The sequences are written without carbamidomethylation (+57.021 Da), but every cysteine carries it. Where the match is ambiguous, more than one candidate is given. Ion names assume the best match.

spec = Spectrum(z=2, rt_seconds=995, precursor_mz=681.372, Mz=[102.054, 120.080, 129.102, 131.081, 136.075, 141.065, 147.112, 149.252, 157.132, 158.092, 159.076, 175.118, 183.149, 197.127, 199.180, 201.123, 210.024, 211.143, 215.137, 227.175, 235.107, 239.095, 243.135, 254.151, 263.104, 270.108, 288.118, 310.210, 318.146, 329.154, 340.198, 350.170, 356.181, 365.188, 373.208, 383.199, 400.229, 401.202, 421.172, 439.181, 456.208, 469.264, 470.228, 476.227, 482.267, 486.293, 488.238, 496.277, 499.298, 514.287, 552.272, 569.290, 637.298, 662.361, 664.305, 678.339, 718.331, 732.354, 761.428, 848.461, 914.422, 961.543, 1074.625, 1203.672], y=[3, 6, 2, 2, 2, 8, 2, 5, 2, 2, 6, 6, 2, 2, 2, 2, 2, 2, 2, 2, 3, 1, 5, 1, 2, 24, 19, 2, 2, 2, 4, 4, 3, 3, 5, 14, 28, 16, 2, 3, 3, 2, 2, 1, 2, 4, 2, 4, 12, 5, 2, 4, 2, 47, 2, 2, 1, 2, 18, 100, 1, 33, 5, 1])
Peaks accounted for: {"848.461": "y8", "662.361": "y6", "961.543": "y9", "400.229": "y4", "270.108": "b3-H2O", "288.118": "b3", "761.428": "y7", "401.202": "b4", "499.298": "y5", "141.065": "b2-H2O", "159.076": "b2", "175.118": "y1", "373.208": "a4", "514.287": "b5", "243.135": "EL internal", "1074.625": "y10", "486.293": "a5", "496.277": "b5-H2O", "350.170": "SVY internal", "102.054": "immonium E", "215.137": "EL-CO internal", "199.180": "LI-CO internal", "136.075": "immonium Y", "131.081": "a2", "201.123": "IS internal", "482.267": "y5-NH3", "158.092": "y1-NH3", "197.127": "VP internal", "227.175": "LI internal", "1203.672": "y11"}
Peptide candidates:
#1 GTELISVYVPAGR: very strong
Modified residues: none; Elemental formula: C61H100N16O19; Calculated mass: 1360.7351 Da; Share of listed intensity explained: 80%; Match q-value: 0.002; Species: Methanococcus maripaludis; Neutral mass: 1360.729 Da; Residues the ladder does not order: G1-T2, P10-G12

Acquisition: The origin of the sample is Methanococcus maripaludis. Strep-tagged bait proteins purified on Strep-Tactin resin; bait-containing fractions combined and processed (some as gel bands); LC-MS/MS on Orbitrap Fusion Lumos. Peptides were produced with trypsin as the protease. The mass spectrometer used for acquisition was Orbitrap Fusion Lumos.